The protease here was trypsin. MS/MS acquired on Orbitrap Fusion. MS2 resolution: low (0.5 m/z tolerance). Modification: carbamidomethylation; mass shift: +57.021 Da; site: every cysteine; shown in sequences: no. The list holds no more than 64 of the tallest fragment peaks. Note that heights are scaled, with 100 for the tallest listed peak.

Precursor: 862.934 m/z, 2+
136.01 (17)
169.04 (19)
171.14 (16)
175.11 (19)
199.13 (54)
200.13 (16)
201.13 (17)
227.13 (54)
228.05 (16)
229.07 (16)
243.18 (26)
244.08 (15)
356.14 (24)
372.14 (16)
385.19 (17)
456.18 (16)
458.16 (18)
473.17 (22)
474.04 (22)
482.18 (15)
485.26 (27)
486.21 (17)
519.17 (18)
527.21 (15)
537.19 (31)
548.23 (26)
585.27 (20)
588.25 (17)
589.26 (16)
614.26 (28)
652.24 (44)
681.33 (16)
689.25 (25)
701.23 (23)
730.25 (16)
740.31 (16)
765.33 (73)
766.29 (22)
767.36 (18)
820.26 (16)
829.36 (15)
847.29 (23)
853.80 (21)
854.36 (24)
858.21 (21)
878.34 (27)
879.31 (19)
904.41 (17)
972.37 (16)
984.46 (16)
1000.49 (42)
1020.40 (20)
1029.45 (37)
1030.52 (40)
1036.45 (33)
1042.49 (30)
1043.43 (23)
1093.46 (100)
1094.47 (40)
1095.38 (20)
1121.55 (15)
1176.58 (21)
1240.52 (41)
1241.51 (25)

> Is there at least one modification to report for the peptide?
Yes, it carries oxidation on M14.

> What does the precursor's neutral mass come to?
Using (m/z − 1.00728) × 2, the mass is 1723.853 Da.

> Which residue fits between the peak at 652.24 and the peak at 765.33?
Here the gap is 113.09, a match for leucine or isoleucine (L/I) with its residue mass of 113.08.

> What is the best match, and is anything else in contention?
LLEEFGGTILDSQM(+15.99)R (prob. 99%)

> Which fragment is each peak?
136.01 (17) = n/a
169.04 (19) = n/a
171.14 (16) = n/a
175.11 (19) = y1
199.13 (54) = a2
200.13 (16) = n/a
201.13 (17) = n/a
227.13 (54) = b2
228.05 (16) = n/a
229.07 (16) = n/a
243.18 (26) = n/a
244.08 (15) = n/a
356.14 (24) = b3
372.14 (16) = n/a
385.19 (17) = n/a
456.18 (16) = n/a
458.16 (18) = n/a
473.17 (22) = n/a
474.04 (22) = n/a
482.18 (15) = n/a
485.26 (27) = b4
486.21 (17) = n/a
519.17 (18) = y4-H2O or y9^2+
527.21 (15) = n/a
537.19 (31) = y4
548.23 (26) = n/a
585.27 (20) = n/a
588.25 (17) = n/a
589.26 (16) = n/a
614.26 (28) = b5-H2O
652.24 (44) = y5
681.33 (16) = n/a
689.25 (25) = b6
701.23 (23) = n/a
730.25 (16) = n/a
740.31 (16) = n/a
765.33 (73) = y6
766.29 (22) = y6 iso1
767.36 (18) = n/a
820.26 (16) = n/a
829.36 (15) = b8-H2O
847.29 (23) = b8
853.80 (21) = parent-H2O^2+
854.36 (24) = n/a
858.21 (21) = n/a
878.34 (27) = y7
879.31 (19) = y7 iso1
904.41 (17) = n/a
972.37 (16) = n/a
984.46 (16) = n/a
1000.49 (42) = n/a
1020.40 (20) = n/a
1029.45 (37) = n/a
1030.52 (40) = n/a
1036.45 (33) = y9
1042.49 (30) = n/a
1043.43 (23) = n/a
1093.46 (100) = y10
1094.47 (40) = y10 iso1
1095.38 (20) = n/a
1121.55 (15) = n/a
1176.58 (21) = n/a
1240.52 (41) = y11
1241.51 (25) = y11 iso1

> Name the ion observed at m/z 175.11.
The peak at m/z 175.11 is the ion y1, which here means the last residue (R), charge 1+.